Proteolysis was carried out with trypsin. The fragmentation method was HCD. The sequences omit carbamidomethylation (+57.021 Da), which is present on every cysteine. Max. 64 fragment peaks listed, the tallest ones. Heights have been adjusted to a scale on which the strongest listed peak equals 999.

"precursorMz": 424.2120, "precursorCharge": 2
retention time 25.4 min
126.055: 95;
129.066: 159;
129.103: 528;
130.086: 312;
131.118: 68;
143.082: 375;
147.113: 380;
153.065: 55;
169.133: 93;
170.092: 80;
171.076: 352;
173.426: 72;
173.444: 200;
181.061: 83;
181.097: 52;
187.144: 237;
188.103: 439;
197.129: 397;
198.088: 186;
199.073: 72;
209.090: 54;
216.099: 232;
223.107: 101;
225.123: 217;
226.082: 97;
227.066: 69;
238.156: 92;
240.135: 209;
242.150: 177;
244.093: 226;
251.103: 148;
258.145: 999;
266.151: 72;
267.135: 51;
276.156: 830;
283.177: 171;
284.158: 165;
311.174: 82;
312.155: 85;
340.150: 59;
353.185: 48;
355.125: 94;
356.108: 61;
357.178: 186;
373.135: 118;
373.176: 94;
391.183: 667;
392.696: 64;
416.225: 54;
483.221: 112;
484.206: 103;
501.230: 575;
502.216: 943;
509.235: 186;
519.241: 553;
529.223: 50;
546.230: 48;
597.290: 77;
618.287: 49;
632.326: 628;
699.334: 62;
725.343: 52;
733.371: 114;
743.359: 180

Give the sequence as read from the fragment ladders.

The precursor ion (m/z 424.2120, charge 2+) has a neutral mass of 846.409 Da.

y ions, from the C-terminus, starting at water plus a proton (19.018):
y1 147.113: +128.095 = K
y2 276.156: +129.043 = E
y3 391.183: +115.027 = D
y4 519.241: +128.058 = Q
y5 632.326: +113.085 = L/I
y6 733.371: +101.045 = T
The last y ion falls 114.05 short of MH+, which corresponds to N

It matches NTLQDEK, which is 846.408 Da by calculation. Telling L from I takes more than these masses.

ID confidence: 99%
Peak annotations: y2-H2O = 258.145, y4-NH3 = 502.216, y2 = 276.156, y3 = 391.183, y5 = 632.326, y4-H2O = 501.230, y4 = 519.241, y1-H2O = 129.103, a2 = 188.103, y1 = 147.113, y1-NH3 = 130.086, b2 = 216.099, internal-QD = 244.093, b2-H2O = 198.088, internal-LQD = 357.178, internal-LQ = 242.150, internal-QDE = 373.135, y6 = 733.371, y3-H2O = 373.176, internal-QDE-H2O = 355.125, b3-NH3 = 312.155, b3-H2O = 311.174, b2-NH3 = 199.073